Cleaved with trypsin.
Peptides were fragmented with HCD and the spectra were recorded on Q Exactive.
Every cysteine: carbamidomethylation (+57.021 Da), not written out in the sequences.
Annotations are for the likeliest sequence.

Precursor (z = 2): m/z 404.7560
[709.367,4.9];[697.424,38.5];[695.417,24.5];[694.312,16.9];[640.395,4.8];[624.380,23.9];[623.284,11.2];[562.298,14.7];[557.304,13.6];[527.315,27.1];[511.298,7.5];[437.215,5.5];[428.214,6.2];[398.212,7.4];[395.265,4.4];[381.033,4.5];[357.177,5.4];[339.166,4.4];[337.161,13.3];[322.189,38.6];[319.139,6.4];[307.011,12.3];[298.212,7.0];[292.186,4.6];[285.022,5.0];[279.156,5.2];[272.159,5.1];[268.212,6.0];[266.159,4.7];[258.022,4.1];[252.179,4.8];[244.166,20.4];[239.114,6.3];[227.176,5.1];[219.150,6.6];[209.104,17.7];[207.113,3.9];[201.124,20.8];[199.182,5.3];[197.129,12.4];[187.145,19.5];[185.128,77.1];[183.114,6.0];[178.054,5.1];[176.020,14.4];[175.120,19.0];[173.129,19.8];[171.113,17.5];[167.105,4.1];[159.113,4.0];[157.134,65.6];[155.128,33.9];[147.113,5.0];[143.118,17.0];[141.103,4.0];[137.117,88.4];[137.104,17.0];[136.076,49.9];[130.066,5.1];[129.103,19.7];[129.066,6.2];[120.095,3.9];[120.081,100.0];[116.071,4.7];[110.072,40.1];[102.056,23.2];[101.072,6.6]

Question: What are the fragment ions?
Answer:
- 155.128: y1 +K[+8.0142]
- 398.212: y3 +NE
- 511.298: y4 +L
- 624.380: y5 +L
- 695.417: y6 +A
- 185.128: b2 +LA
- 298.212: b3 +L
- 137.117: y1-H2O
- 266.159: y2-H2O
- 157.134: a2
- 339.166: int(LNE-H2O)
- 357.177: int(LNE)
- 102.056: imm E

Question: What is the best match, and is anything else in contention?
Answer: LALLNEK[+8.0142] - almost certain, 99%

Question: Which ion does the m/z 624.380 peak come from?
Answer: m/z 624.380: y5, the last 5 residues (LLNEK), charge 1+.